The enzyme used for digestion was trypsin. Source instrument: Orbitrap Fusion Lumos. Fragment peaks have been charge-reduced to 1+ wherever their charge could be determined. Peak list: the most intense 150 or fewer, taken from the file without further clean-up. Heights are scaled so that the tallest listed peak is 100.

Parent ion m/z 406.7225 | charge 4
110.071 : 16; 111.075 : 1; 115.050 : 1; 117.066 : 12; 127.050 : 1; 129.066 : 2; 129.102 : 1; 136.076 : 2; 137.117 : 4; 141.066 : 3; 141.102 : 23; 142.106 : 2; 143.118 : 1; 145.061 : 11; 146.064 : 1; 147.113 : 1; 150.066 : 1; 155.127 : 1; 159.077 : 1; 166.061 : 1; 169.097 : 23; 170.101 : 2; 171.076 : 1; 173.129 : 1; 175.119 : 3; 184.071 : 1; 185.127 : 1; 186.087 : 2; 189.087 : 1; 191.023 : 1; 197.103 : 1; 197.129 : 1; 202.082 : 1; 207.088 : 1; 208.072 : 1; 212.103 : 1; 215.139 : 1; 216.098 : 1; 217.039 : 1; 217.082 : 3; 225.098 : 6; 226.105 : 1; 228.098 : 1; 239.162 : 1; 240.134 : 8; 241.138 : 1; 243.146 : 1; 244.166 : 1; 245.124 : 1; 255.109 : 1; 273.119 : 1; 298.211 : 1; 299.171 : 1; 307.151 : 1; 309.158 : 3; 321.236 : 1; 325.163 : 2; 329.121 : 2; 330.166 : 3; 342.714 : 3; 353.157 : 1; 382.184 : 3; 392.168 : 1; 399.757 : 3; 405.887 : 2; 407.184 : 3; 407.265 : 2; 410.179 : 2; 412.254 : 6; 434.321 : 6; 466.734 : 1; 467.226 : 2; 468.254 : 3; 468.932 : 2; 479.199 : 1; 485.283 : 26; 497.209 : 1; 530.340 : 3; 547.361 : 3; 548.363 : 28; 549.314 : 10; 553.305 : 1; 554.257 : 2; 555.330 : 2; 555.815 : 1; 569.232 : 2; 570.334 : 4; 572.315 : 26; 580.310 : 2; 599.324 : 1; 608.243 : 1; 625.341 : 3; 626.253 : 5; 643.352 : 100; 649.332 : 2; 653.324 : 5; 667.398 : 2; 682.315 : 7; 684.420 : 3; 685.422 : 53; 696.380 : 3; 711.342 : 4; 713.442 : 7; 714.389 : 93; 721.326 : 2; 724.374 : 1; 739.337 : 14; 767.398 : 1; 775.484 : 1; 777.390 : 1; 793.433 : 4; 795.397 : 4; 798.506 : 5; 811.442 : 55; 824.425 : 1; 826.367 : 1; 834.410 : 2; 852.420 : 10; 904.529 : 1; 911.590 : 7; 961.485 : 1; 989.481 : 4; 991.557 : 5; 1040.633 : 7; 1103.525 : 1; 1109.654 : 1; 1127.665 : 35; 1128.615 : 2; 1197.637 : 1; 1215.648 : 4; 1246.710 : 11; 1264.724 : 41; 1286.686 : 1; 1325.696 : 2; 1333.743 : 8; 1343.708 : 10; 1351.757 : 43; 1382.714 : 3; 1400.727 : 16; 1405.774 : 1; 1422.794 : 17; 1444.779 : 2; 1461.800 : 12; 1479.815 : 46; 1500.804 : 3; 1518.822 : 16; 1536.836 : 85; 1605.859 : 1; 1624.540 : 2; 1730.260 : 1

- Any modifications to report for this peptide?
  Yes, a heavy SILAC label on R14 and a heavy SILAC label on K15.

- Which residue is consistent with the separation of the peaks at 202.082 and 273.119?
  The interval measures 71.037 and matches alanine (A), residue mass 71.037.

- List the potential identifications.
  SGGASHSELIHNLR[+10.0083]K[+8.0142]
Posterior probability: 0.99

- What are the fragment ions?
  m/z 1536.836: y14+
m/z 685.422: y5+
m/z 1479.815: y13+
m/z 1351.757: y11+
m/z 1264.724: y10+
m/z 1127.665: y9+
m/z 548.363: y4+
m/z 1422.794: y12+
m/z 110.071: imm. H
m/z 1518.822: y14-H2O+
m/z 1461.800: y13-H2O+
m/z 117.066: a2+
m/z 145.061: b2+
m/z 1246.710: y10-H2O+
m/z 1333.743: y11-H2O+
m/z 911.590: y7+
m/z 1040.633: y8+
m/z 225.098: int(SH)
m/z 434.321: y3+
m/z 798.506: y6+
m/z 137.117: y1-H2O+
m/z 217.082: int(SE)
m/z 399.757: y6++
m/z 330.166: int(SEL)
m/z 141.066: int(AS-H2O)
m/z 186.087: int(GGA)
m/z 129.066: int(GA)
m/z 555.330: y9-H2O++
m/z 467.226: int(HSEL)
m/z 826.367: b9+
m/z 115.050: int(GG)
m/z 1405.774: y12-NH3+
m/z 197.103: int(SH-CO)
m/z 155.127: y1+
m/z 159.077: int(AS)
m/z 273.119: b4+
m/z 321.236: y2+
m/z 353.157: int(GASH)
m/z 202.082: b3+
m/z 189.087: int(SE-CO)
m/z 216.098: int(GAS)
m/z 255.109: b4-H2O+
m/z 127.050: b2-H2O+
m/z 245.124: a4+
m/z 111.075: imm. H iso1
m/z 226.105: int(SH) iso1
m/z 497.209: b6+
m/z 184.071: b3-H2O+
m/z 479.199: b6-H2O+
m/z 1109.654: y9-H2O+
m/z 207.088: int(SH-H2O)
m/z 146.064: b2+ iso1

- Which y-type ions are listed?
  y1, y2, y3, y4, y5, y6, y7, y8, y9, y10, y11, y12, y13 and y14.